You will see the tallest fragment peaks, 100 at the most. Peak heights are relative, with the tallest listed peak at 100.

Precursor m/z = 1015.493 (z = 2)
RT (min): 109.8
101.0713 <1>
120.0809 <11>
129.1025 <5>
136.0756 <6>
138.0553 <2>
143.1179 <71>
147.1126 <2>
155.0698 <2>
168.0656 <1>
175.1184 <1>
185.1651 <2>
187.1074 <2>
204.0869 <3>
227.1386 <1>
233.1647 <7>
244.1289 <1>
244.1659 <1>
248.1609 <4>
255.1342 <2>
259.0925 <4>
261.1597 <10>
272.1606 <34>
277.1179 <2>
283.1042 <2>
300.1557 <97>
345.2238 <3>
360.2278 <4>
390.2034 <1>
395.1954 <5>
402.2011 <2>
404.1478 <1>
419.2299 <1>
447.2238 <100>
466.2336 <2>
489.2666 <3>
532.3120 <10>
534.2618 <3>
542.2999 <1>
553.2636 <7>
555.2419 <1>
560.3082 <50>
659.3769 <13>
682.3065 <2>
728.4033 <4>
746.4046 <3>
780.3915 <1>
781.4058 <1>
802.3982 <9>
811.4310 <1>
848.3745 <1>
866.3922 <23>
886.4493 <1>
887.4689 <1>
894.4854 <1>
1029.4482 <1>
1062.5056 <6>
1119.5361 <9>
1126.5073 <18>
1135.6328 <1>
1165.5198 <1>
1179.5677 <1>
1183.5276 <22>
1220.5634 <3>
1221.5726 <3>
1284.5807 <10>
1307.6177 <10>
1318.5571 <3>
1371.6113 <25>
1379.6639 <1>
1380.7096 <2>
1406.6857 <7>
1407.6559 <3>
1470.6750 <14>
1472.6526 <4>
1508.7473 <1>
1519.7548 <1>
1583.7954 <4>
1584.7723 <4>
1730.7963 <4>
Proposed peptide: (+57.02)-LEFIVSTGPYPSESAM(+15.99)TK, 0.70
Neutral mass: 2028.971 Da
Peak annotations: 147.11 [y1+] | 248.16 [y2+] | 395.20 [y3+] | 466.23 [y4+] | 553.26 [y5+] | 682.31 [y6+] | 866.39 [y8+] | 1029.45 [y9+] | 1126.51 [y10+] | 1183.53 [y11+] | 1284.58 [y12+] | 1371.61 [y13+] | 1470.68 [y14+] | 300.16 [b2+] | 447.22 [b3+] | 560.31 [b4+] | 659.38 [b5+] | 746.40 [b6+] | 129.10 [y1-H2O+] | 489.27 [y5-CH4SO+] | 802.40 [y8-CH4SO+] | 848.37 [y8-H2O+] | 1062.51 [y10-CH4SO+] | 555.24 [y10-NH3++] | 1119.54 [y11-CH4SO+] | 1165.52 [y11-H2O+] | 1307.62 [y13-CH4SO+] | 1406.69 [y14-CH4SO+] | 1519.75 [y15-CH4SO+] | 542.30 [b4-H2O+] | 728.40 [b6-H2O+] | 143.12 [a1+] | 272.16 [a2+] | 419.23 [a3+] | 532.31 [a4+] | 187.11 [internal VS] | 233.16 [internal FI-CO] | 261.16 [internal FI] | 277.12 [internal EF] | 360.23 [internal FIV] | 390.20 [internal EFI] | 120.08 [imm. F] | 136.08 [imm. Y]

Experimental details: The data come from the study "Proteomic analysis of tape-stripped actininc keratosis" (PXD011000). The specimen is from Homo sapiens. Proteolytic enzyme: trypsin. Instrument: Q Exactive; fragmentation: HCD.